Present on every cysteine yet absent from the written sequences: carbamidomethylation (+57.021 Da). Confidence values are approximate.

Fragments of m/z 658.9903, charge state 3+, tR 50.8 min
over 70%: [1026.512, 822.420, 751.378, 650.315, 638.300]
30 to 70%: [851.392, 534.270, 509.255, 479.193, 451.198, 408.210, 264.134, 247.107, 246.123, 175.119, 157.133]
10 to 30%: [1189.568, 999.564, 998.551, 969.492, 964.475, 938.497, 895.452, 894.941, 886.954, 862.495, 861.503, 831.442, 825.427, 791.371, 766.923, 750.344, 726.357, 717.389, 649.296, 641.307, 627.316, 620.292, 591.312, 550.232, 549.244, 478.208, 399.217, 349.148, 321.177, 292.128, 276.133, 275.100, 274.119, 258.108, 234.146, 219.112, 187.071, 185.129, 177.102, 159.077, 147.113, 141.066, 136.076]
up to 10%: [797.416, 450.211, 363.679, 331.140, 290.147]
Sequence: GEPAQRGDTVLTTDMIDR
Reliability: fairly confident, 90%
Elemental formula: C80H135N25O31S
Monoisotopic mass: 1973.9477 Da
Error: +0.7 ppm
Backbone bonds with an ion: 8 of 17
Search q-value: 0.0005
Taxon: Dreissena polymorpha
Residues the ladder does not order: G1-E2, P3-V10, M15-I16
Interpreted peaks: 159.077: a_2; 175.119: y_1; 187.071: b_2; 290.147: y_2; 534.270: y_4; 649.296: y_5; 750.344: y_6; 851.392: y_7; 894.941: y_16++; 964.475: y_8
Likely also present: QYGFAIETSSSK, charge 2, m/z 659.32; its peaks: 147.113: y_1; 234.146: y_2; 292.128: b_2; 321.177: y_3; 349.148: b_3; 408.210: y_4; 509.255: y_5; 638.300: y_6; 751.378: y_7; 822.420: y_8; 969.492: y_9; 1026.512: y_10; 1189.568: y_11

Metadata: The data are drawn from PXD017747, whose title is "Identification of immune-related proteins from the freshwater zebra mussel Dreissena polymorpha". The sample comes from Dreissena polymorpha. The protease here was trypsin. Run on Q Exactive HF.